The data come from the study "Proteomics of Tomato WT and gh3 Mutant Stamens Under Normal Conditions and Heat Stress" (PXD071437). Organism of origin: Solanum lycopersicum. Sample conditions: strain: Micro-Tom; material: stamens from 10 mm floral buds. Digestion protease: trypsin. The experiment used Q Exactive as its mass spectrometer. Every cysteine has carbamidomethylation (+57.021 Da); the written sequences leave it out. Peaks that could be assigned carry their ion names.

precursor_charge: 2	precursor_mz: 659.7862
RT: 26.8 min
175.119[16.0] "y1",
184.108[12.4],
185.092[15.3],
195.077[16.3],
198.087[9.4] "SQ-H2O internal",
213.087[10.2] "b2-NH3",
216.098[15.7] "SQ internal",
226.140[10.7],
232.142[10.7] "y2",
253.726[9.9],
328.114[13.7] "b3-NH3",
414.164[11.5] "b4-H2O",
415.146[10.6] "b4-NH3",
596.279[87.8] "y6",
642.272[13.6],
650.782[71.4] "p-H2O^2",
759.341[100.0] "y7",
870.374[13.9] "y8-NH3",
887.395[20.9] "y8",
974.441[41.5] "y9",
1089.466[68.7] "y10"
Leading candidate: QTDSQYGSGYGR (secure, 99%)
Modifications: none
Formula: C54H79N17O22
Precursor error: -0.5 ppm
Intensity explained: 86%
Bonds covered: 7 of 11
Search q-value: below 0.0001
Source protein: Uncharacterized protein (A0A3Q7F0R1)